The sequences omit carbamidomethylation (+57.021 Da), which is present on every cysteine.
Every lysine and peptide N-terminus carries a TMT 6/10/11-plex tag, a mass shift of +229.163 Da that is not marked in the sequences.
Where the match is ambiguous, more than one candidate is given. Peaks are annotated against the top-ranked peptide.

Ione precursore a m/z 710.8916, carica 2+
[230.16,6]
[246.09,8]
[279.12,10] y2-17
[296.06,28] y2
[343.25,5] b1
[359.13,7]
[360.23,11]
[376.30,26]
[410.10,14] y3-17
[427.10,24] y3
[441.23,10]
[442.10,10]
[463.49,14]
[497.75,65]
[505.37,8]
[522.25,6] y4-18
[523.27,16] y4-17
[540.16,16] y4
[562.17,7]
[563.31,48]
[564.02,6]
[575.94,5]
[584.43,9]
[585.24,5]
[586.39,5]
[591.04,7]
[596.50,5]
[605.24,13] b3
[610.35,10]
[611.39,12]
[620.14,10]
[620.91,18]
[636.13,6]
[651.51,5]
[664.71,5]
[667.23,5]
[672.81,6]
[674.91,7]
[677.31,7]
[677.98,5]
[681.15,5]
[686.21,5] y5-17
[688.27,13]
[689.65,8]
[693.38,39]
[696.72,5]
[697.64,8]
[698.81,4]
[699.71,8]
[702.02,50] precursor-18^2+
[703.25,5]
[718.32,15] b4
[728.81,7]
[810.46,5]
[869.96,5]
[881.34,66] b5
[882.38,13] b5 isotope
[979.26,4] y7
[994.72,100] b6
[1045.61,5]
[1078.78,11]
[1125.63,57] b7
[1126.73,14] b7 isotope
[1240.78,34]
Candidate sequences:
1) LVYLYLMNY | 0.99
Mods: only the fixed ones | Elemental formula: C67[13C]4H106N11[15N]O16S | Monoisotopic mass: 1419.7675 Da | Precursor mass error: +0.8 ppm | Bonds covered: 7 of 8 | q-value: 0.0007 | Specificity: one end was not made by the enzyme | Order not shown by the fragments: N8-Y9

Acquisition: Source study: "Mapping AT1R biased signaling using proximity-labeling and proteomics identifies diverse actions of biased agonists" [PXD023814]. Sample origin: Homo sapiens. Conditions of this sample: material: cells (streptavidin-enriched proximity-labeled proteins); genotype: doxycycline-inducible AT1R-APEX overexpression; extract: biotin-streptavidin enrichment; method: TMT multiplexed labeling, Orbitrap. Peptides were produced with trypsin as the protease. Fragmentation technique: CID. Fragment masses are of low resolution, good to about 0.5 m/z.